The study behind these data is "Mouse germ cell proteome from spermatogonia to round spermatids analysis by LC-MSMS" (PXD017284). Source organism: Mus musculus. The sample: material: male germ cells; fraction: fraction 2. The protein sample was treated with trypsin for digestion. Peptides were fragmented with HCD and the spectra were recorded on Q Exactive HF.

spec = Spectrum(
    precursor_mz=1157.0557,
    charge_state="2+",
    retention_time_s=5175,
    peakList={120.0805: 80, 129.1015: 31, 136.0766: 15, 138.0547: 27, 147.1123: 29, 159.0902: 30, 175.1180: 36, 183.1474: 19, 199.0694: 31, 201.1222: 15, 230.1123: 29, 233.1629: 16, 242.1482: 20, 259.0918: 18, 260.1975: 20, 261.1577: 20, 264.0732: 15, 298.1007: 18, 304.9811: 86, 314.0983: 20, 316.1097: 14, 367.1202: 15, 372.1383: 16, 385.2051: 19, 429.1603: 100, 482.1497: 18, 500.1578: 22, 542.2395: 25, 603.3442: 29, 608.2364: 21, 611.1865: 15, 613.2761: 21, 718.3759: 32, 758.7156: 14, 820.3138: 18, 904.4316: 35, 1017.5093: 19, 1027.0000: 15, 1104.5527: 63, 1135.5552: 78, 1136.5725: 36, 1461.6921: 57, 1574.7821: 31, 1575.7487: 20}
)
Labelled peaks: 175.1180 y1 +R; 603.3442 y5; 718.3759 y6 +D; 904.4316 y8 +AD; 1017.5093 y9 +L; 1104.5527 y10 +S; 1461.6921 y13 +DEI; 1574.7821 y14 +L; 314.0983 b3-H2O; 608.2364 b5-H2O; 120.0805 Imm-F
Rank 1: EDSFFLLDEISLADDSVLER [probable, 90%]
Modifications: none
Calculated mass: 2312.1060 Da
Matched intensity: 32%
Cleavages seen: 8 of 19
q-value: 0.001
From protein: Midasin (Mdn1, A2ANY6)
Position in protein: 1456-1475
Taxon: Mus musculus
Observed mass: 2312.097 Da
Order taken from the database: E1-L6, D8-I10, A13-D14, S16-E19